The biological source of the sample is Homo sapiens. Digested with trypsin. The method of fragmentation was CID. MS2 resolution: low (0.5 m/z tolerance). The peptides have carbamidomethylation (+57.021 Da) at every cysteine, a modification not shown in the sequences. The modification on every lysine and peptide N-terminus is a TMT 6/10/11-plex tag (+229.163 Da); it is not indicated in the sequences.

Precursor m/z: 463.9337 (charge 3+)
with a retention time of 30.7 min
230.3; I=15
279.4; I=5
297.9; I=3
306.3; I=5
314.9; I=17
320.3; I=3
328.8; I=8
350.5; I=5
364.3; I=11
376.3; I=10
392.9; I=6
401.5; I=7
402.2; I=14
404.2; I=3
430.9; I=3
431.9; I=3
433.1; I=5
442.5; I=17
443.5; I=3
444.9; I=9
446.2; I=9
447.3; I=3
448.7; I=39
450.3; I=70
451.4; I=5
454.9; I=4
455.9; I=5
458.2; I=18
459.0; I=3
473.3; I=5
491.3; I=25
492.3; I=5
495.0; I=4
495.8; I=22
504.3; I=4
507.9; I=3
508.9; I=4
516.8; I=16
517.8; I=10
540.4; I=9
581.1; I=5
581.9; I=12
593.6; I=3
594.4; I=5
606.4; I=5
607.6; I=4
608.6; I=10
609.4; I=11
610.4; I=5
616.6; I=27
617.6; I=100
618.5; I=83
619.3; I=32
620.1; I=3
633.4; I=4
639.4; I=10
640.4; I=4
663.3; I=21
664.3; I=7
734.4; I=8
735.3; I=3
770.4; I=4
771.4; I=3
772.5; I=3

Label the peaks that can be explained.
376.3 -> y1 +K, 491.3 -> y2 +S(+27.99), 606.4 -> y3 +D, 663.3 -> y4 +G, 734.4 -> y5 +A, 328.8 -> b4^2+, 364.3 -> b5^2+ +A, 450.3 -> b7^2+ +GD, 473.3 -> y2-H2O, 540.4 -> b3-NH3, 458.2 -> precursor-H2O^3+, 492.3 -> y2 13C, 664.3 -> y4 13C, 735.3 -> y5 13C

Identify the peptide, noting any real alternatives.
{"RGNVAGDS(+27.99)K": "90%"}

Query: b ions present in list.
b4, b5 and b7.

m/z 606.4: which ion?
m/z 606.4 is identified as y3, representing the last 3 residues (DSK), charge 1+.